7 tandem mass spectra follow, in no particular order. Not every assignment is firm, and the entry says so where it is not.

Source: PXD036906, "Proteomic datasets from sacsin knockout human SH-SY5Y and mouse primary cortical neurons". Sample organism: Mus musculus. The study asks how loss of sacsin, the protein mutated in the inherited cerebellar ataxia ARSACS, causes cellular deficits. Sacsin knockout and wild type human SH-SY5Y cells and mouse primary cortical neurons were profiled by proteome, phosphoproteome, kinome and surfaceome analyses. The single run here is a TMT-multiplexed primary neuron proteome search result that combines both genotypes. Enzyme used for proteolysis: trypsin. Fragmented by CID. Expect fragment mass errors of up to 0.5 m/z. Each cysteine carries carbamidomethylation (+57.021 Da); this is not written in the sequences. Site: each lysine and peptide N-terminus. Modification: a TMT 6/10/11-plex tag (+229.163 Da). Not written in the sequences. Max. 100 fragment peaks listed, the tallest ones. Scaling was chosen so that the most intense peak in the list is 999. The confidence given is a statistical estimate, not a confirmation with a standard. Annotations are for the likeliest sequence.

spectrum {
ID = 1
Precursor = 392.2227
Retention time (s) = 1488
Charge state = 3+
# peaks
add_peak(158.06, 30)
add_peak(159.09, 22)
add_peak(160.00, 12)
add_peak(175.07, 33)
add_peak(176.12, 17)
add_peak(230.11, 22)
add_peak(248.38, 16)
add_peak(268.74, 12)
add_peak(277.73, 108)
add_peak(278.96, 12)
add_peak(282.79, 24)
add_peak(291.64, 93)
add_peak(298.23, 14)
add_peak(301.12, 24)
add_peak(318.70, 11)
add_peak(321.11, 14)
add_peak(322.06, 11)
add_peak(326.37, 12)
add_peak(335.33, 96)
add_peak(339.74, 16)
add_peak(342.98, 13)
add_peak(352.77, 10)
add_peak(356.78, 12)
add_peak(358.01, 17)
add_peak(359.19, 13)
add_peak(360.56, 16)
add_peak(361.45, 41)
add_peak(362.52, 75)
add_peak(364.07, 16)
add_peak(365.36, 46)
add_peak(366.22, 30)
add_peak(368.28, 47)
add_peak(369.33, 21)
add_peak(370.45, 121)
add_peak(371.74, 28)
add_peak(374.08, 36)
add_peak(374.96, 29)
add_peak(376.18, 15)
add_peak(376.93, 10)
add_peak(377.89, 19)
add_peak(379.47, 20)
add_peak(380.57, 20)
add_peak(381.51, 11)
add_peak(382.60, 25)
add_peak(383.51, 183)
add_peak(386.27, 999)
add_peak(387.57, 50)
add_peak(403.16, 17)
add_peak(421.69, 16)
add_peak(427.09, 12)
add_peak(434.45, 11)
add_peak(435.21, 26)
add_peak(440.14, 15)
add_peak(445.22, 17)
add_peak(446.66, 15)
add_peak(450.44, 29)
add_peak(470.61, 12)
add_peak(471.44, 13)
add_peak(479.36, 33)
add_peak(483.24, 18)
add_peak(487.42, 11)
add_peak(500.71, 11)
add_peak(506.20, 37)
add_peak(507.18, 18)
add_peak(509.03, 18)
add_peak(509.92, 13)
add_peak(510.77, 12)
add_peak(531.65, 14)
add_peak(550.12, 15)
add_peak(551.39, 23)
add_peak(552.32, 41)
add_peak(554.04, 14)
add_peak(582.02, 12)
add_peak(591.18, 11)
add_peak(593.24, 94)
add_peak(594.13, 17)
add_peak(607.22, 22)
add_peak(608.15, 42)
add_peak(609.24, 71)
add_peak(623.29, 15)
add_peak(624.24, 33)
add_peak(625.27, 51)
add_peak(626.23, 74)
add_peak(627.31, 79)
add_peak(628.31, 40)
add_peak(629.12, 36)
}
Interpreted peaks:
y1	175.07
b3^2	291.64
b4^2	335.33
b5^2	370.45
precursor-18^3	386.27
y3	435.21
y4	506.20
y5	593.24
y5+i	594.13
Matches: {"QSHSALFR": "75%"}

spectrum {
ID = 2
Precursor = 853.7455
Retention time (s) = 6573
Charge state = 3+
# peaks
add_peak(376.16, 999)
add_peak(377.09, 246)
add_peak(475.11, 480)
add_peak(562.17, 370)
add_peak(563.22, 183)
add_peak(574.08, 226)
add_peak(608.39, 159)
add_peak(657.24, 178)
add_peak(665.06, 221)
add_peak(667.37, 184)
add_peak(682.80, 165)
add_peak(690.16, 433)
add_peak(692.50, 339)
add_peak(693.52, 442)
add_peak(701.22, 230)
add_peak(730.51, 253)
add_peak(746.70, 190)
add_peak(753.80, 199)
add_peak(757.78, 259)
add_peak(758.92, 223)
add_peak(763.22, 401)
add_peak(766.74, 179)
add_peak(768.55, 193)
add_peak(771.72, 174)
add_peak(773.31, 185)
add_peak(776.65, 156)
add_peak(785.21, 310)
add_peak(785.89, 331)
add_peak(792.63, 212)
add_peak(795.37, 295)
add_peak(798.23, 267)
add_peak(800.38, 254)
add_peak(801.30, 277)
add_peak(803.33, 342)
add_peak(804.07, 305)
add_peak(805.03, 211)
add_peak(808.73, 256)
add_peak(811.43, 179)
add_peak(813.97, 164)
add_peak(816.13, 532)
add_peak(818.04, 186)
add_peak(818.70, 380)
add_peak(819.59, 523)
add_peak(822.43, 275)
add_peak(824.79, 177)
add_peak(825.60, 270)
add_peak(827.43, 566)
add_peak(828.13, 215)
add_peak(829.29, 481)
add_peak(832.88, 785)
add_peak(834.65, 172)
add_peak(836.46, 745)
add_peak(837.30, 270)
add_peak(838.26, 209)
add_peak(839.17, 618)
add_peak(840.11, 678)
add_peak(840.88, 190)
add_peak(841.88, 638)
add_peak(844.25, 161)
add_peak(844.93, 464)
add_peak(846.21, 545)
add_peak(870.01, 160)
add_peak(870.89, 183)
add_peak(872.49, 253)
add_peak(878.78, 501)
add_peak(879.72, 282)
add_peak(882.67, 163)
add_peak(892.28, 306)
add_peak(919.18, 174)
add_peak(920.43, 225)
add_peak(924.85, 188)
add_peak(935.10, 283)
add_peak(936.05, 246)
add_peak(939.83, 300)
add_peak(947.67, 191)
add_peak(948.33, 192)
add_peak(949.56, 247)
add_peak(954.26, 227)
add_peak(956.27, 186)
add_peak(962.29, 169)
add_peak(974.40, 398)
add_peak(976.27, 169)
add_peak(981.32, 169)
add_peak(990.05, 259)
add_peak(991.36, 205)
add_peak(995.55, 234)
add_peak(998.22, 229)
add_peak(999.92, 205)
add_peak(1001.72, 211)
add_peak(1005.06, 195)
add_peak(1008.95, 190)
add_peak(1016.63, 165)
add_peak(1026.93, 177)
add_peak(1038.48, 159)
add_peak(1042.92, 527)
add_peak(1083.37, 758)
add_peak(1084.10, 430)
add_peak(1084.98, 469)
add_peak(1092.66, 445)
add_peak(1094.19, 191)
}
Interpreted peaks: no ion series assigned
Matches: unidentified

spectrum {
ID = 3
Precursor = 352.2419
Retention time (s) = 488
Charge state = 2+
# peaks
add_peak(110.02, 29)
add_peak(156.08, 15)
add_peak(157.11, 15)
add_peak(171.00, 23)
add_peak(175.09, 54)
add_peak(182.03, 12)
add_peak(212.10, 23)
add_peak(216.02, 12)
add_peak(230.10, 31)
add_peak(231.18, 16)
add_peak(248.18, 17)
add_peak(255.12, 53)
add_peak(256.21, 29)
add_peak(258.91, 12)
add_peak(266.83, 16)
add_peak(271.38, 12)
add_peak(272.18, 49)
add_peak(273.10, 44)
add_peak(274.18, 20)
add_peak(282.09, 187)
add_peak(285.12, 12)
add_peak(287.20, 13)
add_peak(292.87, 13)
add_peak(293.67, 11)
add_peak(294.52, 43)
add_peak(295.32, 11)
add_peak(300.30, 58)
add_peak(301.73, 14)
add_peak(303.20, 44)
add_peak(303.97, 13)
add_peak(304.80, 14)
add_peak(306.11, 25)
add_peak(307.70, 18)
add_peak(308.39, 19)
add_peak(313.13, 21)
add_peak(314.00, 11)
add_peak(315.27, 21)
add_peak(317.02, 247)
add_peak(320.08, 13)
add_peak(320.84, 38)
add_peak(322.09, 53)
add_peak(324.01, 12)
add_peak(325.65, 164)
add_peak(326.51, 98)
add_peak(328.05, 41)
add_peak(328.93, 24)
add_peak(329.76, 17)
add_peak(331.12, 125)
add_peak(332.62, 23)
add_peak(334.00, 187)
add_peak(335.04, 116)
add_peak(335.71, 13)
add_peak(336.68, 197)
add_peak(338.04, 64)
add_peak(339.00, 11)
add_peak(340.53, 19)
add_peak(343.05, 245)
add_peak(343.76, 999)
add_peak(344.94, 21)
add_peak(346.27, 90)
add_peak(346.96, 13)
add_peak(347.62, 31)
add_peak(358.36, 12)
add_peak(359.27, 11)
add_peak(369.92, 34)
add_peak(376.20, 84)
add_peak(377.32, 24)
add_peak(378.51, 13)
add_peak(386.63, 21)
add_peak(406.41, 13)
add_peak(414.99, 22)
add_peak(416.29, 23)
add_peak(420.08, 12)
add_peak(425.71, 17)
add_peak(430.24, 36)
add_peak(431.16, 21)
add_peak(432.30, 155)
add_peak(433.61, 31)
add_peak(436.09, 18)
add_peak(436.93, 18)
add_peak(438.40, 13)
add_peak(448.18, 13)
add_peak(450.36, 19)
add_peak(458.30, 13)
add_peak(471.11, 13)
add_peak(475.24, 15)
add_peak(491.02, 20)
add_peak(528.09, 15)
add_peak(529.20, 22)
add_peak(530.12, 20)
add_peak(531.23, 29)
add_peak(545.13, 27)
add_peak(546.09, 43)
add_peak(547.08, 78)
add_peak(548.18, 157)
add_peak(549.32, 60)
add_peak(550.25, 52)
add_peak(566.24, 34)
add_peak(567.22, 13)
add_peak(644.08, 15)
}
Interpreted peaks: no ion series assigned
Matches: not identified

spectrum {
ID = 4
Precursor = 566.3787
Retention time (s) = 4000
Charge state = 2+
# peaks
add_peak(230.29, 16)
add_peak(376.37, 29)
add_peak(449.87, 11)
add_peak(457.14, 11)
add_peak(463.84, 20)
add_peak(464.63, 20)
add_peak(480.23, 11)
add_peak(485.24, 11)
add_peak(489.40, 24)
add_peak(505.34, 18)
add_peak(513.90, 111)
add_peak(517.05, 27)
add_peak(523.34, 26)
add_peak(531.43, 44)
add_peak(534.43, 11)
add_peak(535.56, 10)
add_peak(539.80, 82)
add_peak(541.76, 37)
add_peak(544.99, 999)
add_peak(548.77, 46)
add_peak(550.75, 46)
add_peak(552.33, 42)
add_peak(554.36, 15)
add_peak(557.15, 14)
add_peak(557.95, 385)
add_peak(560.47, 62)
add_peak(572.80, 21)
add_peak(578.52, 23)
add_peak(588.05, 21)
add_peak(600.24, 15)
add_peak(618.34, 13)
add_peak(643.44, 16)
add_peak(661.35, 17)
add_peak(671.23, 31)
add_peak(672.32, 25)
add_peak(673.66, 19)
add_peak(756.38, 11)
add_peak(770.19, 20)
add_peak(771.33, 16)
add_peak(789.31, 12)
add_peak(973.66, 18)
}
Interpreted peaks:
y1	376.37
Matches: {"LGASVVK": "35%"}

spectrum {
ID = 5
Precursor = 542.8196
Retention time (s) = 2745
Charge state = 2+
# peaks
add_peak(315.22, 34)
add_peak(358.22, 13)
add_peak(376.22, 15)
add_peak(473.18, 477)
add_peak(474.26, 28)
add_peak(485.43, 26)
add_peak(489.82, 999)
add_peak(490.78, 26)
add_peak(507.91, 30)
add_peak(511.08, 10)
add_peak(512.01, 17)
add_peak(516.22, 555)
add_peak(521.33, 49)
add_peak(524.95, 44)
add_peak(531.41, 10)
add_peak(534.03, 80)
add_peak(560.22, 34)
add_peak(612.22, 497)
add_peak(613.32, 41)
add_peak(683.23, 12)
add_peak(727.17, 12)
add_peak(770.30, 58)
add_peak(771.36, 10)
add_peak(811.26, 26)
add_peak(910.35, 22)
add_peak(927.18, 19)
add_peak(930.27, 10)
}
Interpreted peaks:
b2	473.18
b2+i	474.26
y5	612.22
y5+i	613.32
b4	683.23
b5	811.26
b6	910.35
Matches: {"QDPLQVR": "80%"}

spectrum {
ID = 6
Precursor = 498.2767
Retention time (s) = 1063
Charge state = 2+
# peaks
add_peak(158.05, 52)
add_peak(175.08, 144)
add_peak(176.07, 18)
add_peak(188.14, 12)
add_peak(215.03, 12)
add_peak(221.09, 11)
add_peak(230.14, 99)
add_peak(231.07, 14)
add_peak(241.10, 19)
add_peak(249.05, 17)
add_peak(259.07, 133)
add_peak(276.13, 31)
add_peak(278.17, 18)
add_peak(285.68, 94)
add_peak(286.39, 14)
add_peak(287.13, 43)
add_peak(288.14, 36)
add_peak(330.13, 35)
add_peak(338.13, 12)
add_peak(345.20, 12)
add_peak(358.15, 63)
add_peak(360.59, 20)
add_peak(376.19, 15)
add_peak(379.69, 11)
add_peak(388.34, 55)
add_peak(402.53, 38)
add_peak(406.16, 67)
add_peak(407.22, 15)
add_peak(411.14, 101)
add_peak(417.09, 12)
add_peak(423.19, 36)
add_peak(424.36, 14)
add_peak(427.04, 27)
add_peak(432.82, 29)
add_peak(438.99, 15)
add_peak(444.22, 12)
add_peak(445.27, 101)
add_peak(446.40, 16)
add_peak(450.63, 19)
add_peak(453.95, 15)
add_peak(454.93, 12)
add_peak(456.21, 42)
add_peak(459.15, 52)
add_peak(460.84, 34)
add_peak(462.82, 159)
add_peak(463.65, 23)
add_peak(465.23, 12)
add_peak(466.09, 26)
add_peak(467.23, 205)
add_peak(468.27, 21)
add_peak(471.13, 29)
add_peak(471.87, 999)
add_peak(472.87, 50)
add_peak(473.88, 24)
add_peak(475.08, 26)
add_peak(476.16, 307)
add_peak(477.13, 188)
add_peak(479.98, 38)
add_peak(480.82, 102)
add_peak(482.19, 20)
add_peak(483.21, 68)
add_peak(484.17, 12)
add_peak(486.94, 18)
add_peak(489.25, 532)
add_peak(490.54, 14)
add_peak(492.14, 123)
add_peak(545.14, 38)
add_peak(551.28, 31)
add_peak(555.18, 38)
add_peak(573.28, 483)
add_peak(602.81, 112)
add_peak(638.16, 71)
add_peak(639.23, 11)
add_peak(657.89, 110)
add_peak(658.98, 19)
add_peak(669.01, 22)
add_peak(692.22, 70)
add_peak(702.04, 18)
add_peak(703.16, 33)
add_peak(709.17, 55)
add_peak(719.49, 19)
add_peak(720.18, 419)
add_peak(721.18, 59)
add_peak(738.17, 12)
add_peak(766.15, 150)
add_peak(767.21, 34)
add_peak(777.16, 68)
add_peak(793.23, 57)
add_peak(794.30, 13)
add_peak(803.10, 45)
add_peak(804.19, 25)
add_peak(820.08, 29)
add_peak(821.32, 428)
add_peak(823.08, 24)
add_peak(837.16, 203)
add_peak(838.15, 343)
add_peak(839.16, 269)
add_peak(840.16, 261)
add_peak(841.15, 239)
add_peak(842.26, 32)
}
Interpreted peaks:
y1-17	158.05
y1	175.08
a1 or y2-17	259.07
y2	276.13
b1	287.13
a2	330.13
b2	358.15
y3-17	406.16
y3-17+i	407.22
y3	423.19
y3+i	424.36
b3	445.27
b3+i	446.40
precursor-18^2	489.25
y4	551.28
b4-18	555.18
b4	573.28
b6	821.32
Matches: {"GASQFTR": "85%"}
Chemical formula: C40[13C]4H71N12[15N]O13
Explained intensity: 27%
Organism: Mus musculus
Order taken from the database: none

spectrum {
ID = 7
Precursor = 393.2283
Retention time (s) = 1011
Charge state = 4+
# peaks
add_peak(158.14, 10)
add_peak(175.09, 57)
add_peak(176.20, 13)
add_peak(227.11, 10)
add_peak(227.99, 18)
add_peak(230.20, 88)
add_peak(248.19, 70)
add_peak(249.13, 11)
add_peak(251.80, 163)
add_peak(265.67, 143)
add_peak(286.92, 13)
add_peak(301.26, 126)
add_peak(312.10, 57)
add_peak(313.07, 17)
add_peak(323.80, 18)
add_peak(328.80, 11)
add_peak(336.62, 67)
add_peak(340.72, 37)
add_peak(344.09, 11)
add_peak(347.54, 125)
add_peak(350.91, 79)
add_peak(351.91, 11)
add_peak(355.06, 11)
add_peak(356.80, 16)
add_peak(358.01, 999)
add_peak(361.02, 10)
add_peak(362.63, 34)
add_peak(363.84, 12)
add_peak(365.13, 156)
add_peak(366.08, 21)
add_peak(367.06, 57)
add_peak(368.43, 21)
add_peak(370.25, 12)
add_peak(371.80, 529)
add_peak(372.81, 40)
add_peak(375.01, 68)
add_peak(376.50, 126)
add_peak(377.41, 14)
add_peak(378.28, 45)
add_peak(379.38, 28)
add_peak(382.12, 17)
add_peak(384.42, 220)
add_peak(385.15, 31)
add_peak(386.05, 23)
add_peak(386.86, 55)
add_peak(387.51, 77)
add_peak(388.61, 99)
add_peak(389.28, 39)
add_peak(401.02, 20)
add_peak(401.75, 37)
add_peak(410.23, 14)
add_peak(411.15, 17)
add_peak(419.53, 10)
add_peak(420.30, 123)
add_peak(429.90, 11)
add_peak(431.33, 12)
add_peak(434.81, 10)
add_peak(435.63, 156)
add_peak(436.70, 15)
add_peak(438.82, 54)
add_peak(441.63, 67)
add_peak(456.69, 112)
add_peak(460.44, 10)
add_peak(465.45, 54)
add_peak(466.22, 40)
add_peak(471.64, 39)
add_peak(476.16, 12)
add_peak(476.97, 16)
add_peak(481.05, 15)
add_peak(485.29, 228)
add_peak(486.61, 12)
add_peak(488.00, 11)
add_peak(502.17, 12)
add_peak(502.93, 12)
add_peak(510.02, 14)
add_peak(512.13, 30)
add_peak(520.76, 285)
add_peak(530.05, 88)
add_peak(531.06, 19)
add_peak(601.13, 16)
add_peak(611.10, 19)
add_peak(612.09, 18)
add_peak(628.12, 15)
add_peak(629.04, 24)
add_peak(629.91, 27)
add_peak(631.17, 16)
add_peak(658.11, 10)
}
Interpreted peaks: no ion series assigned
Matches: unassigned